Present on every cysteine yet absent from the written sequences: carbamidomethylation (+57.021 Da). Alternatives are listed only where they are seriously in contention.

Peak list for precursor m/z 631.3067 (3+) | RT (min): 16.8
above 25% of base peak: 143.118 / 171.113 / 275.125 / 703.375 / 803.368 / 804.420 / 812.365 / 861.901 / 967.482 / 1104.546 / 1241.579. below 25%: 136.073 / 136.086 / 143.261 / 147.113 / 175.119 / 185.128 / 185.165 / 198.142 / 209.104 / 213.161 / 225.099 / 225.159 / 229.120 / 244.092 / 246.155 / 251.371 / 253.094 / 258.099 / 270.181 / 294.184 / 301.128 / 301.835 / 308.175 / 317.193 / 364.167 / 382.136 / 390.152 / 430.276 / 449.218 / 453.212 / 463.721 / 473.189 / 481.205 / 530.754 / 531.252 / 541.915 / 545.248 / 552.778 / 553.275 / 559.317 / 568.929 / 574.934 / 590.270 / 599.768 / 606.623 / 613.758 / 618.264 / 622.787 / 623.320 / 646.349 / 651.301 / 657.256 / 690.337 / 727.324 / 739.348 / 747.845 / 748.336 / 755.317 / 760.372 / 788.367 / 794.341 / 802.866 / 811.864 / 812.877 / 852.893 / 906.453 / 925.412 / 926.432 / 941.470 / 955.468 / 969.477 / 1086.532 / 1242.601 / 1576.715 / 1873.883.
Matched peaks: a2 143.118 | b2 171.113 | y1 175.119 | LA internal 185.128 | LV-CO internal 185.165 | LV internal 213.161 | DH-CO internal 225.099 | VE internal 229.120 | y2 246.155 | DH internal 253.094 | b3 270.181 | HH internal 275.125 | HY internal 301.128 | y3 317.193 | EDH internal 382.136 | DHH internal 390.152 | y4 430.276 | VEDH internal 481.205 | y10^2 552.778 | y5 559.317 | y6 646.349 | b6 651.301 | y7 703.375 | a7 760.372 | b7 788.367 | y14-H2O^2 802.866 | y14-NH3^2 803.368 | y8 804.420 | y14^2 811.864 | y15-NH3^2 852.893 | b8 925.412 | y9 967.482 | y10-H2O 1086.532 | y10 1104.546 | y11 1241.579
Ranking:
1) GLVEDHHHYTGSELAAR, probability 99%
PTMs: none | Elemental formula: C81H122N26O27 | Theoretical neutral mass: 1890.8973 Da | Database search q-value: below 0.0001 | Organism: Sordaria macrospora | Precursor neutral mass: 1890.898 Da | Residues whose order the peaks leave open: G1-L2, E4-H6

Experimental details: The sample was obtained from Sordaria macrospora. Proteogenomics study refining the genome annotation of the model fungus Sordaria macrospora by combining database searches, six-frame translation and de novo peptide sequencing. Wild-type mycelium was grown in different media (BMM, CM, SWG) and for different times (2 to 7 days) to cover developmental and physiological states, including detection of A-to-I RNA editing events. Sample conditions: strain: R19027 (wild type); genotype: wild type; genome: PRJNA391581; material: mycelium; time: 7 days; medium: BMM liquid medium; method: trypsin digestion, pH 8. Digested with trypsin.